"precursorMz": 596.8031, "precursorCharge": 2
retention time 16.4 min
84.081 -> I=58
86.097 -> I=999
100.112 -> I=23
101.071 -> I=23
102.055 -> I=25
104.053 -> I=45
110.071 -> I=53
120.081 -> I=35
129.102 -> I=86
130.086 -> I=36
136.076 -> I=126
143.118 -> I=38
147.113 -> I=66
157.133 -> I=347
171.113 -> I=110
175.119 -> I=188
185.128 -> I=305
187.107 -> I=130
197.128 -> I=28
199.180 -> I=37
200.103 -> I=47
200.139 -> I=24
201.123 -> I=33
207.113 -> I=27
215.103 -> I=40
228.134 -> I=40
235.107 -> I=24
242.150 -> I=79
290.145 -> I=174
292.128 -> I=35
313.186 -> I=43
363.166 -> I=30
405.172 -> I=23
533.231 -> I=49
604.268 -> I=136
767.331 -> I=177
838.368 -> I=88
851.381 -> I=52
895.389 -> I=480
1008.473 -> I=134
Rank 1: ALIGAYAQDDR [0.99]
Precursor error: +2.7 ppm
Share of listed intensity explained: 81%
Bonds covered: 9 of 10
Species: Coprothermobacter proteolyticus
Stretches of unproven order: A1-L2
Marked peaks: L/I immonium at 86.097, Q immonium at 101.071, Y immonium at 136.076, int(IG-CO) at 143.118, a2 at 157.133, int(IG) at 171.113, y1 at 175.119, b2 at 185.128, int(AQ) at 200.103, int(AY-CO) at 207.113, int(AY) at 235.107, int(IGA) at 242.150, y2 at 290.145, int(GAY) at 292.128, int(YAQ) at 363.166, y3 at 405.172, y4 at 533.231, y5 at 604.268, y6 at 767.331, y7 at 838.368, y8 at 895.389, y9 at 1008.473

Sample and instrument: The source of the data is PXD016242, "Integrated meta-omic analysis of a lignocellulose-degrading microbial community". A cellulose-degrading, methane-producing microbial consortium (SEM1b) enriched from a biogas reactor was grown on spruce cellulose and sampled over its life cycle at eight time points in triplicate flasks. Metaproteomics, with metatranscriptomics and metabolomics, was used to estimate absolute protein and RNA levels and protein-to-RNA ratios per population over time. Conditions of this sample: organism: SEM1b microbial consortium (Ruminiclostridium thermocellum, Coprothermobacter proteolyticus, Methanothermobacter thermautotrophicus and others); material: cells from culture; medium: spruce cellulose medium; time: 13 h. Enzymatic digestion was performed using trypsin. Spectra from Q Exactive, fragmentation method HCD.